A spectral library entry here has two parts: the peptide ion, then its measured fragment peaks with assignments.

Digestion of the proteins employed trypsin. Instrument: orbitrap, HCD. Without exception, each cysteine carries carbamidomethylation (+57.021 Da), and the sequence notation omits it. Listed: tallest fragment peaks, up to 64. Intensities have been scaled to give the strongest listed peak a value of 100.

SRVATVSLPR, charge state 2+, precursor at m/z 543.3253
120.081, int 6
129.102, int 8
133.060, int 9
136.075, int 8
140.082, int 9
157.096, int 6
158.092, int 8 (y1-NH3+)
169.097, int 7 (int. VS-H2O)
169.133, int 4
175.119, int 39 (y1+)
185.093, int 6
187.108, int 24 (int. VS)
202.119, int 7
212.139, int 8
215.104, int 4
226.452, int 7
227.114, int 90 (b2-NH3+)
230.150, int 4
244.140, int 34 (b2+)
255.145, int 97 (y2-NH3+)
261.156, int 6
272.172, int 27 (y2+)
298.187, int 7
326.183, int 23 (b3-NH3+)
342.194, int 6 (b7-H2O++)
368.226, int 5 (y3-NH3+)
385.255, int 7 (y3+)
390.195, int 5
470.272, int 5
472.289, int 25 (y4+)
473.285, int 6
480.256, int 6
491.297, int 10 (y9-NH3++)
498.270, int 5 (b5-NH3+)
499.808, int 8 (y9++)
503.282, int 7
505.686, int 5
513.803, int 5
515.285, int 6
520.693, int 27
521.311, int 27
525.805, int 7
526.304, int 7
528.319, int 32
534.319, int 47 (prec-H2O++)
571.358, int 20 (y5+)
579.323, int 5
614.366, int 11 (b6+)
650.349, int 7
672.401, int 40 (y6+)
683.381, int 13 (b7-H2O+)
701.392, int 33 (b7+)
707.373, int 25
743.439, int 68 (y7+)
784.468, int 6
786.482, int 48 (a8+)
796.472, int 5 (b8-H2O+)
807.415, int 5
814.476, int 84 (b8+)
817.324, int 8
842.509, int 100 (y8+)
870.404, int 7
911.524, int 18 (b9+)
929.540, int 21
Confidence in the match: secure, 99%